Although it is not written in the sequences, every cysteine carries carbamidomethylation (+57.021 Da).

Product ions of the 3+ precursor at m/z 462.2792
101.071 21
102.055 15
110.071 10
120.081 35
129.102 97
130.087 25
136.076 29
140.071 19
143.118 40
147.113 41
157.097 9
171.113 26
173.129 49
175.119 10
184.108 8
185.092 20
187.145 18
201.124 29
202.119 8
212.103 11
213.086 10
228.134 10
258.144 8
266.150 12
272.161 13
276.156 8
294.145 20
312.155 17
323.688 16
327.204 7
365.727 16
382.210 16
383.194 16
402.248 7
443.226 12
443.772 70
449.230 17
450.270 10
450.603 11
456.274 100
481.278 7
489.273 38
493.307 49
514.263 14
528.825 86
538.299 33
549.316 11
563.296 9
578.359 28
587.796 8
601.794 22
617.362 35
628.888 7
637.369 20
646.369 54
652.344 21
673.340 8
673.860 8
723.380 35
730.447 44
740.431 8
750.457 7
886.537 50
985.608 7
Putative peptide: QTVAVGVIKNVEK - 99%
Explained intensity: 68% | Bond coverage: 9 of 12 | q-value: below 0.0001 | Order taken from the database: G6-V7, K9-V11
Ions assigned: 101.071 (a1+), 102.055 (imm(E)), 129.102 (y1-H2O+), 130.087 (y1-NH3+), 143.118 (internal VA-CO), 147.113 (y1+), 157.097 (internal VG), 171.113 (internal VA), 173.129 (internal TV-CO), 201.124 (internal TV), 202.119 (a2+), 212.103 (b2-H2O+), 213.086 (b2-NH3+), 228.134 (internal AVG), 258.144 (y2-H2O+), 272.161 (internal TVA), 276.156 (y2+), 312.155 (b3-NH3+), 327.204 (internal VAVG), 365.727 (y6++), 382.210 (b4-H2O+), 383.194 (b4-NH3+), 443.772 (y8++), 456.274 (prec-H2O+++), 481.278 (b5-H2O+), 493.307 (y9++), 528.825 (y10++), 538.299 (b6-H2O+), 578.359 (y11++), 617.362 (y5+), 628.888 (y12++), 637.369 (b7-H2O+), 730.447 (y6+), 750.457 (b8-H2O+), 886.537 (y8+), 985.608 (y9+)

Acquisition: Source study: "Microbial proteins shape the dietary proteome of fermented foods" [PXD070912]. The sample: material: tempeh; extract: SDS lysate, S-Trap tryptic peptides. Enzyme: trypsin. The measurements used Orbitrap Exploris 480 as the mass spectrometer and HCD for fragmentation.